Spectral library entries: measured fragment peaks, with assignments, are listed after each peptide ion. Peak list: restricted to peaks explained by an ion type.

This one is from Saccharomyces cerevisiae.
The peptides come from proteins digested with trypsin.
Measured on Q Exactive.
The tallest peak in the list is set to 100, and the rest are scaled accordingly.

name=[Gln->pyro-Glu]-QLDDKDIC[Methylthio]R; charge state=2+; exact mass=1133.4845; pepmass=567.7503
mz	Rel. Int. [%]	Annotation
84.04	7	a1
84.08	38	imm(K-NH3)
86.10	78	imm(L/I)
88.04	4	imm(D)
101.07	4	imm(Q)
112.09	4	imm(R-NH3)
158.09	4	y1-NH3
175.12	42	y1
197.13	40	a2
225.12	23	b2
231.06	4	int DD
244.13	13	int DK
307.09	14	y2-NH3
324.12	28	y2
332.15	6	y5-NH3++
340.66	17	y5++
341.14	5	b6-NH3++
398.18	28	y6++
437.20	51	y3
552.23	100	y4
558.74	5	precursor-H2O++
680.32	32	y5
698.30	21	b6
795.35	13	y6
How sure: very strong